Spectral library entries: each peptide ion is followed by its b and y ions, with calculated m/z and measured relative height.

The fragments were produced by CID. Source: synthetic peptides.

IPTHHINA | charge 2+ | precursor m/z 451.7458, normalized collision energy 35
204.098 11% y2;
211.144 4% b2;
293.658 2% b5(2+);
312.192 2% b3;
317.182 6% y3;
346.677 8% y6(2+);
350.200 9% b6(2+);
395.204 100% y7(2+);
407.222 52% b7(2+);
586.310 11% b5;
591.300 4% y5;
692.347 14% y6;
699.394 26% b6;
789.400 11% y7

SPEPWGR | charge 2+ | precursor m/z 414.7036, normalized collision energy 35
175.119 4% y1;
185.092 19% b2;
232.140 26% y2;
258.140 2% y4(2+);
314.135 39% b3;
322.661 3% y5(2+);
371.188 31% y6(2+);
418.220 1% y3;
515.273 100% y4;
644.315 26% y5;
654.288 3% b6;
741.368 1% y6

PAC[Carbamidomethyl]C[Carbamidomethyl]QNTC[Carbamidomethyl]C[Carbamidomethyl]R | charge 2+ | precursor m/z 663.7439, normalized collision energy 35
329.128 26% b3;
335.150 25% y2;
489.158 9% b4;
495.180 85% y3;
499.684 13% y7(2+);
579.699 100% y8(2+);
596.228 72% y4;
615.218 39% y9(2+);
617.217 32% b5;
710.271 98% y5;
731.260 13% b6;
832.308 6% b7;
838.329 47% y6;
992.338 6% b8;
998.360 87% y7;
1152.369 6% b9;
1158.391 72% y8;
1229.428 11% y9

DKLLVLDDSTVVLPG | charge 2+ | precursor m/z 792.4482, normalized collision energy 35
286.176 8% y3;
357.213 1% b3;
385.245 2% y4;
456.755 1% b8(2+);
470.297 2% b4;
500.271 1% b9(2+);
569.366 9% b5;
600.330 5% b11(2+);
649.864 30% b12(2+);
682.450 8% b6;
706.406 29% b13(2+);
754.932 7% b14(2+);
902.447 2% y9;
912.504 1% b8;
1015.531 5% y10;
1114.599 2% y11;
1199.652 14% b11;
1298.720 31% b12;
1411.804 100% b13

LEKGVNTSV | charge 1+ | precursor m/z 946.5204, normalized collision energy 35
371.229 3% b3;
420.209 1% y4;
428.250 8% b4;
527.319 41% b5;
576.299 5% y6;
641.362 30% b6;
704.394 100% y7;
742.409 44% b7;
829.441 40% b8;
833.436 5% y8

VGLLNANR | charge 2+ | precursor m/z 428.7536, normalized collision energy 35
157.097 5% b2;
175.119 3% y1;
270.181 31% b3;
289.162 16% y2;
294.167 1% y5(2+);
350.709 36% y6(2+);
360.199 23% y3;
379.219 5% y7(2+);
383.265 21% b4;
474.242 100% y4;
497.308 5% b5;
568.345 2% b6;
587.326 71% y5;
682.388 2% b7;
700.410 17% y6;
757.432 22% y7